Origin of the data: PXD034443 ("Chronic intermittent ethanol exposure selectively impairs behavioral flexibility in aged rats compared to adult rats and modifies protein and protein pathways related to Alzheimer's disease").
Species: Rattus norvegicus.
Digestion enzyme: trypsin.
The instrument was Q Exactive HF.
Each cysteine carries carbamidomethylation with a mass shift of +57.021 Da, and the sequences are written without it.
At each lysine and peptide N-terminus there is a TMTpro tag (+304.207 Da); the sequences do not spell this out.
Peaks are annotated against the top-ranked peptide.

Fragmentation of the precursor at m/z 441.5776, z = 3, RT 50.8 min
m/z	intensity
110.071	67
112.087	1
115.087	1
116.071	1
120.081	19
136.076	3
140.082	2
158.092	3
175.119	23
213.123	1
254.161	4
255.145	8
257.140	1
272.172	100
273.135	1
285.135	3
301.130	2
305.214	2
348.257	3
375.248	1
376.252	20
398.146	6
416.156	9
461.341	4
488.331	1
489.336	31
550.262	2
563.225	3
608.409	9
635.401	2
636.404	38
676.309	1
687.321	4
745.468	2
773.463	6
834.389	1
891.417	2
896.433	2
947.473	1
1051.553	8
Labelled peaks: 175.12 y1 +R, 272.17 y2 +P, 550.26 y4 +YD, 687.32 y5 +H, 834.39 y6 +F, 947.47 y7 +L, 376.25 b1 +A, 489.34 b2 +L, 636.40 b3 +F, 773.46 b4 +H, 1051.55 b6 +YD, 158.09 y1-NH3, 254.16 y2-H2O, 255.15 y2-NH3, 348.26 a1, 461.34 a2, 608.41 a3, 745.47 a4, 257.14 internal FH-CO, 273.14 internal HY-CO, 285.14 internal FH, 301.13 internal HY, 416.16 internal HYD, 563.23 internal FHYD, 110.07 H immonium, 112.09 R-NH3 immonium, 120.08 F immonium, 136.08 Y immonium, 305.21 whole tag
Shortlist:
* ALFHYDPR [99%]
Modified residues: only the fixed ones
Molecular formula: C56[13C]7H92N14[15N]2O15
Explained intensity: 95%
Observed mass: 1321.711 Da